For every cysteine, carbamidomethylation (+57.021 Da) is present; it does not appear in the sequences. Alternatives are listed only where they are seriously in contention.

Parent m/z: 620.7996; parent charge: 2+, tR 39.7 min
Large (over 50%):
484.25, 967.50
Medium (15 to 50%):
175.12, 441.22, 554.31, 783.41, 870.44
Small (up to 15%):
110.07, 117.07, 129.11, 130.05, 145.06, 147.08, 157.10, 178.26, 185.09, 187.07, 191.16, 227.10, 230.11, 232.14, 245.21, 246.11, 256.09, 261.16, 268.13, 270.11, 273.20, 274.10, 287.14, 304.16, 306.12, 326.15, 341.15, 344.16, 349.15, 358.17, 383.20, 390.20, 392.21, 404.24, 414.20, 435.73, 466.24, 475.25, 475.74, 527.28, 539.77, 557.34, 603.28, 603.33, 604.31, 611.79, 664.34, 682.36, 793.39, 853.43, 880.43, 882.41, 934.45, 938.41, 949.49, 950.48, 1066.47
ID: SGEPSTQLHER
How sure: 0.99
Other candidates: none
Intensity explained: 77%; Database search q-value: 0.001; Taxon: Rhizobium etli; Precursor neutral mass: 1239.585 Da; Cleavage: one end was not made by the enzyme
Matched peaks: 110.07 = immonium H, 117.07 = a2+, 145.06 = b2+, 157.10 = internal-PS-CO, 175.12 = y1+, 185.09 = internal-PS, 187.07 = internal-GE, 227.10 = internal-EP, 230.11 = internal-TQ, 246.11 = a3+, 256.09 = b3-H2O+, 274.10 = b3+, 287.14 = y2-NH3+, 304.16 = y2+, 383.20 = y6-H2O++, 392.21 = y6++, 414.20 = internal-PSTQ, 435.73 = y7++, 441.22 = y3+, 475.25 = y8-H2O++, 475.74 = y8-NH3++, 484.25 = y8++, 527.28 = internal-PSTQL, 539.77 = y9-H2O++, 554.31 = y4+, 611.79 = p-H2O++, 664.34 = internal-PSTQLH, 682.36 = y5+, 783.41 = y6+, 870.44 = y7+, 949.49 = y8-H2O+, 950.48 = y8-NH3+, 967.50 = y8+

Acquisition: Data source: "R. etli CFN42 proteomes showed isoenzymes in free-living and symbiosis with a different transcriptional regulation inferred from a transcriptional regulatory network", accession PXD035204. The sample is from Rhizobium etli CFN 42. Recorded for this sample: strain: CFN42; material: free-living cells; setting: free-living culture; time: 6 h growth; medium: minimal medium with ammonium chloride and succinate. Proteins were proteolysed with trypsin. Which instrument and fragmentation? LTQ and HCD.